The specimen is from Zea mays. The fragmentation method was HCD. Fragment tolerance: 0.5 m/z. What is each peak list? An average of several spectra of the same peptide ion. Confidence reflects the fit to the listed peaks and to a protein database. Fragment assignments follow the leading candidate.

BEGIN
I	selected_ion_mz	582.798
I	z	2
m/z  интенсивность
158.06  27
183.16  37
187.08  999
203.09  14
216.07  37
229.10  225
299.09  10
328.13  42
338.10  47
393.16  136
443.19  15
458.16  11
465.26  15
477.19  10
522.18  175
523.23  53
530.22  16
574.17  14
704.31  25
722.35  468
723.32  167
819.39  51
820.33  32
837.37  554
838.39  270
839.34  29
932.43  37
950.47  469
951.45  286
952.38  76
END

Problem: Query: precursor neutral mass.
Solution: Applying (m/z − 1.00728) × 2 yields 1163.581 Da.

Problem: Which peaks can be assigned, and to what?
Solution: y3 +FAR (393.16), y4 +E (522.18), y6 +SL (722.35), y7 +D (837.37), y8 +L (950.47), b3 +DVL (328.13), b4 +D (443.19), b5 +S (530.22), y1-NH3 (158.06), y2-NH3 (229.10), y6-H2O (704.31), y7-H2O (819.39), y8-H2O (932.43), a2 (187.08), y4 iso1 (523.23), y6 iso1 (723.32), y7 iso1 (838.39), y8 iso1 (951.45)

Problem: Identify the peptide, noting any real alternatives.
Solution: DVLDSLEFAR 0.99

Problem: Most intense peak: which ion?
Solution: The identity of the m/z 187.08 peak is a2: the first 2 residues (DV), charge 1+, minus CO.

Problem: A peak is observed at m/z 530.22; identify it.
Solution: The ion b5 gives the peak at m/z 530.22; it corresponds to the first 5 residues (DVLDS), charge 1+.

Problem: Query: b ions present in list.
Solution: b3, b4 and b5.